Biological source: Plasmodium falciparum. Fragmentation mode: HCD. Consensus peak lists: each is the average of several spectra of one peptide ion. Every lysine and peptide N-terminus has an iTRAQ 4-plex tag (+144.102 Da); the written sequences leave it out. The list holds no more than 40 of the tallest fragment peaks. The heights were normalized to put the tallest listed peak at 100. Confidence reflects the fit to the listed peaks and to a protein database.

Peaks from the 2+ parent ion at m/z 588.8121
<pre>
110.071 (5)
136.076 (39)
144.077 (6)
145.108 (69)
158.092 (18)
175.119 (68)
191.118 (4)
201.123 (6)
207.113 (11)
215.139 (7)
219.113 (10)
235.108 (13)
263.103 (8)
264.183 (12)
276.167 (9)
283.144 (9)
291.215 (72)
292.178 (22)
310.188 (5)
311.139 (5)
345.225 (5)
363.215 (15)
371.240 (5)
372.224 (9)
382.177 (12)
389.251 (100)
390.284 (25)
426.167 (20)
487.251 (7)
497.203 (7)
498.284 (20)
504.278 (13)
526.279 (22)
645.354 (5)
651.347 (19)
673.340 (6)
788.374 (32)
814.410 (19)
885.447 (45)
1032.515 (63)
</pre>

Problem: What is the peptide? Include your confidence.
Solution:
1. FAYFDLTR (0.99)

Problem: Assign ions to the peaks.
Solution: 136.076 (imm(Y)), 145.108 (cleaved tag), 158.092 (y1-17), 175.119 (y1), 207.113 (AY-28 internal), 215.139 (LT internal), 235.108 (AY internal), 263.103 (FD internal), 264.183 (a1), 276.167 (y2), 283.144 (YF-28 internal), 292.178 (b1), 311.139 (YF internal), 363.215 (b2), 371.240 (y3-18), 372.224 (y3-17), 382.177 (AYF internal), 389.251 (y3), 426.167 (YFD internal), 487.251 (y4-17), 497.203 (AYFD internal), 498.284 (a3), 504.278 (y4), 526.279 (b3), 651.347 (y5), 788.374 (b5), 814.410 (y6), 885.447 (y7)